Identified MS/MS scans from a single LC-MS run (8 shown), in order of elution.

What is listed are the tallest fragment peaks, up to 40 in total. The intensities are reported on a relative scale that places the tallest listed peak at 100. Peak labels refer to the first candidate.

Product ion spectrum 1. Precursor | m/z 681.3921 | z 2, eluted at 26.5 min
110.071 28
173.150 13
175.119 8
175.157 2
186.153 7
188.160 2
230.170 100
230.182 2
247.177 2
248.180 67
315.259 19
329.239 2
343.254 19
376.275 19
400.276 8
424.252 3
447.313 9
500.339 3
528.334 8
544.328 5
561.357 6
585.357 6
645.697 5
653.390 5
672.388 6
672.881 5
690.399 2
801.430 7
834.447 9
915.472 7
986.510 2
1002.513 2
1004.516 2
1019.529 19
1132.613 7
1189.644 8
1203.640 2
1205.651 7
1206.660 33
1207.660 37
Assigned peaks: [(376.28, "y1 +K(+229.16)"), (447.31, "y2 +A"), (561.36, "y3 +N"), (690.40, "y4 +E"), (834.45, "y6 +GS"), (1019.53, "y8 +GQ"), (343.25, "b1 +(+229.16)-I"), (400.28, "b2 +G"), (528.33, "b3 +Q"), (585.36, "b4 +G"), (672.39, "b5 +S"), (801.43, "b6 +E"), (915.47, "b7 +N"), (986.51, "b8 +A"), (544.33, "y3-NH3"), (1002.51, "y8-NH3"), (315.26, "a1"), (500.34, "a3"), (672.88, "prec-NH3(2+)"), (230.17, "cleaved tag")]
Peptide call: (+229.16)-IGQGSENAK(+229.16)
Reliability: 0.99
PTMs: a TMT 6/10/11-plex tag on the N-terminus and a TMT 6/10/11-plex tag on K9

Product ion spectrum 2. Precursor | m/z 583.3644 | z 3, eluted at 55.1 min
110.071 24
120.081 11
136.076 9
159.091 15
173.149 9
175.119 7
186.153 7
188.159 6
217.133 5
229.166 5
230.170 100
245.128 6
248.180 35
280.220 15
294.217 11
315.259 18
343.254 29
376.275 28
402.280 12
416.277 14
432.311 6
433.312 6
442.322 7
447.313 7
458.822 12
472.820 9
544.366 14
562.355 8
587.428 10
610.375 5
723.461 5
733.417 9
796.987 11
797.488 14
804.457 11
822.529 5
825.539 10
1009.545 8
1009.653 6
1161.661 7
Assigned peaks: [(376.28, "y1 +K(+229.16)"), (562.36, "y2 +W"), (733.42, "y4 +GN"), (804.46, "y5 +A"), (1161.66, "y8 +PFI"), (587.43, "b1 +(+229.16)-K(+229.16)"), (294.22, "b1(2+)"), (416.28, "b3(2+) +PF"), (472.82, "b4(2+) +I"), (120.08, "Imm-F"), (159.09, "Imm-W"), (230.17, "cleaved tag")]
Peptide call: (+229.16)-K(+229.16)PFIAGNWK(+229.16)
Reliability: 0.99
PTMs: a TMT 6/10/11-plex tag on the N-terminus, a TMT 6/10/11-plex tag on K1 and a TMT 6/10/11-plex tag on K9

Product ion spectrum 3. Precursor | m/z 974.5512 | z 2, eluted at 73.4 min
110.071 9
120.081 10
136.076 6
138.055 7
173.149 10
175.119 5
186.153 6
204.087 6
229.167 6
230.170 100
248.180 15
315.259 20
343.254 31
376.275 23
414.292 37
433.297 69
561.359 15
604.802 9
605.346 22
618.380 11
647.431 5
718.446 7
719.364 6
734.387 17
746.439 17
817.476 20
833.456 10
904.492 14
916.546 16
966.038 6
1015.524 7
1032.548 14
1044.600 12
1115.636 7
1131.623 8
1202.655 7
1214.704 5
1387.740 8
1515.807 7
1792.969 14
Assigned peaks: [(376.28, "y1 +K(+229.16)"), (433.30, "y2 +G"), (605.35, "y4 +GD"), (734.39, "y5 +E"), (833.46, "y6 +V"), (904.49, "y7 +A"), (1032.55, "y8 +Q"), (1131.62, "y9 +V"), (1202.66, "y10 +A"), (1387.74, "y12 +GQ"), (343.25, "b1 +(+229.16)-L"), (414.29, "b2 +A"), (561.36, "b3 +F"), (618.38, "b4 +G"), (746.44, "b5 +Q"), (817.48, "b6 +A"), (916.55, "b7 +V"), (1044.60, "b8 +Q"), (1115.64, "b9 +A"), (1214.70, "b10 +V"), (1515.81, "b13 +EGD"), (1015.52, "y8-NH3"), (315.26, "a1"), (718.45, "a5"), (966.04, "prec-NH3(2+)"), (120.08, "Imm-F"), (230.17, "cleaved tag")]
Peptide call: (+229.16)-LAFGQAVQAVEGDGK(+229.16)
Reliability: 0.99
PTMs: a TMT 6/10/11-plex tag on the N-terminus and a TMT 6/10/11-plex tag on K15

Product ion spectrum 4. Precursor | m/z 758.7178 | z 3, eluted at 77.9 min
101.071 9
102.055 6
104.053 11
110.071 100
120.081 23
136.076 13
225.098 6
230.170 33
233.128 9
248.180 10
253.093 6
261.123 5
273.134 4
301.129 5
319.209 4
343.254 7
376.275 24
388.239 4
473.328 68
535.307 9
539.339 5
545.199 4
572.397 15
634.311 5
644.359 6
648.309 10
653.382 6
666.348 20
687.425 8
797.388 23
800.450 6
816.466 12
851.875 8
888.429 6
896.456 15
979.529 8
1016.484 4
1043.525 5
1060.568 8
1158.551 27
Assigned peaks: [(376.28, "y1 +K(+229.16)"), (473.33, "y2 +P"), (572.40, "y3 +V"), (687.43, "y4 +D"), (816.47, "y5 +E"), (979.53, "y6 +Y"), (388.24, "b2 +(+229.16)-GT"), (535.31, "b3 +F"), (666.35, "b4 +M"), (797.39, "b5 +M"), (896.46, "b6 +V"), (1043.53, "b7 +F"), (1158.55, "b8 +D"), (648.31, "b9(2+) +H"), (851.88, "b12(2+) +YED"), (225.10, "internal DH-CO"), (253.09, "internal DH"), (273.13, "internal HY-CO"), (301.13, "internal HY"), (545.20, "internal DHYE"), (102.06, "Imm-E"), (104.05, "Imm-M"), (110.07, "Imm-H"), (120.08, "Imm-F"), (136.08, "Imm-Y"), (230.17, "cleaved tag")]
Peptide call: (+229.16)-GTFMMVFDHYEDVPK(+229.16)
Reliability: 0.99
PTMs: a TMT 6/10/11-plex tag on the N-terminus and a TMT 6/10/11-plex tag on K15
Likely co-fragmented peptide: (+229.16)-LWDDEQQAPYFNYK(+229.16) (3+, m/z 759.05): y2 539.34, b3 644.36, y3 653.38, y4 800.45, b5 888.43, b6 1016.48, y6 1060.57

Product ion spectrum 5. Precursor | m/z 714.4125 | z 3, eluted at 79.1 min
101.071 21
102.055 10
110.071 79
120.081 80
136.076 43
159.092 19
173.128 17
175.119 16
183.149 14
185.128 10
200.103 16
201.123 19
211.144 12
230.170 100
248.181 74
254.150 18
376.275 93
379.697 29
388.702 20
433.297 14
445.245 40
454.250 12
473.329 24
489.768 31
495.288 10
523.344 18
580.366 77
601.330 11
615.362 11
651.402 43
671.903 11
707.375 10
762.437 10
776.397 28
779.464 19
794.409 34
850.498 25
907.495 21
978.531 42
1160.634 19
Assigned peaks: [(376.28, "y1 +K(+229.16)"), (523.34, "y2 +F"), (580.37, "y3 +G"), (651.40, "y4 +A"), (779.46, "y5 +Q"), (850.50, "y6 +A"), (707.38, "b5"), (794.41, "b6 +S"), (907.50, "b7 +L"), (978.53, "b8 +A"), (762.44, "y5-NH3"), (776.40, "b6-H2O"), (1160.63, "b10-H2O"), (173.13, "internal SL-CO"), (185.13, "internal LA"), (200.10, "internal AQ"), (201.12, "internal SL"), (101.07, "Imm-Q"), (120.08, "Imm-F"), (230.17, "cleaved tag")]
Peptide call: (+229.16)-STTSTSLALSLAQAGFK(+229.16)
Reliability: 0.99
PTMs: a TMT 6/10/11-plex tag on the N-terminus and a TMT 6/10/11-plex tag on K17

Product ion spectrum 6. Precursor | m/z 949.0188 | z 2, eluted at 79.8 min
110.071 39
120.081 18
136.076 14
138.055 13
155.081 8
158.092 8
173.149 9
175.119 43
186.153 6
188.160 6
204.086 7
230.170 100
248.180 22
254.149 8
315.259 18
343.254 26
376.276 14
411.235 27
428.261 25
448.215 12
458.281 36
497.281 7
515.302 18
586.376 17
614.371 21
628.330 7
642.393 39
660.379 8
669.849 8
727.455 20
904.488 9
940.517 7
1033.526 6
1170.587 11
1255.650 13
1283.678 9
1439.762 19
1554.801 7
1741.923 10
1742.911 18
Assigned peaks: [(175.12, "y1 +R"), (428.26, "y4 +PGV"), (642.39, "y6 +TI"), (904.49, "y8 +FD"), (1033.53, "y9 +E"), (1170.59, "y10 +H"), (1283.68, "y11 +L"), (1439.76, "y13 +GV"), (1554.80, "y14 +D"), (343.25, "b1 +(+229.16)-I"), (458.28, "b2 +D"), (515.30, "b3 +G"), (614.37, "b4 +V"), (727.46, "b5 +L"), (497.28, "b7(2+) +HE"), (1255.65, "b9 +FD"), (628.33, "b9(2+)"), (158.09, "y1-NH3"), (411.24, "y4-NH3"), (669.85, "b10-H2O(2+)"), (315.26, "a1"), (586.38, "a4"), (155.08, "internal PG"), (254.15, "internal PGV"), (110.07, "Imm-H"), (120.08, "Imm-F"), (230.17, "cleaved tag")]
Peptide call: (+229.16)-IDGVLHEFDTIPGVR
Reliability: 0.99
PTMs: a TMT 6/10/11-plex tag on the N-terminus

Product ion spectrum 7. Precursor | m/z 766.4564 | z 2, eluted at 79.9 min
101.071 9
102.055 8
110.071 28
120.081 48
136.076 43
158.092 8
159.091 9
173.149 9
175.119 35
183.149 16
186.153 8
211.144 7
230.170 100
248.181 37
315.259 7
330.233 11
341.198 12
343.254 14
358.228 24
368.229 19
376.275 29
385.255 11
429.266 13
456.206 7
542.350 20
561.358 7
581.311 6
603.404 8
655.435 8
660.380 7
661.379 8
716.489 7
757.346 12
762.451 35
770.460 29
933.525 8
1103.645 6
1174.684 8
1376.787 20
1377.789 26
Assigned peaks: [(175.12, "y1 +R"), (385.26, "y3 +PI"), (762.45, "y6 +YLT"), (1103.65, "y9 +LID"), (1174.68, "y10 +A"), (358.23, "b1 +(+229.16)-Q"), (429.27, "b2 +A"), (542.35, "b3 +L"), (655.44, "b4 +I"), (770.46, "b5 +D"), (933.53, "b6 +Y"), (158.09, "y1-NH3"), (368.23, "y3-NH3"), (330.23, "a1"), (101.07, "Imm-Q"), (136.08, "Imm-Y"), (230.17, "cleaved tag")]
Peptide call: (+229.16)-QALIDYLTPIR
Reliability: 0.99
PTMs: a TMT 6/10/11-plex tag on the N-terminus

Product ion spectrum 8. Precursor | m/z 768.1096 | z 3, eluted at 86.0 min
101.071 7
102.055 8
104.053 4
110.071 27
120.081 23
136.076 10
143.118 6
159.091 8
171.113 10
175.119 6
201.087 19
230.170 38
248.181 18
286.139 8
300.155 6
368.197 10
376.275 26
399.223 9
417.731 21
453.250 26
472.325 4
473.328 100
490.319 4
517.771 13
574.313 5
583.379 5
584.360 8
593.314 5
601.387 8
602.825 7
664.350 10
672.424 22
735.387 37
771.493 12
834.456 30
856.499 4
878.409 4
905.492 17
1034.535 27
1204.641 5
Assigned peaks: [(376.28, "y1 +K(+229.16)"), (473.33, "y2 +P"), (601.39, "y3 +Q"), (672.42, "y4 +A"), (771.49, "y5 +V"), (593.31, "b3 +(+229.16)-AYE"), (664.35, "b4 +A"), (735.39, "b5 +A"), (834.46, "b6 +V"), (905.49, "b7 +A"), (1034.54, "b8 +E"), (1204.64, "b10 +LG"), (583.38, "y3-H2O"), (584.36, "y3-NH3"), (143.12, "internal AV-CO"), (171.11, "internal AV"), (201.09, "internal EA"), (286.14, "internal GLD"), (300.16, "internal VAE"), (399.22, "internal LGLD"), (101.07, "Imm-Q"), (102.06, "Imm-E"), (136.08, "Imm-Y"), (230.17, "cleaved tag")]
Peptide call: (+229.16)-AYEAAVAELGLDVVAQPK(+229.16)
Reliability: 0.99
PTMs: a TMT 6/10/11-plex tag on the N-terminus and a TMT 6/10/11-plex tag on K18

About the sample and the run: Proteolytic enzyme: trypsin. Fragmentation: HCD; instrument: Q Exactive.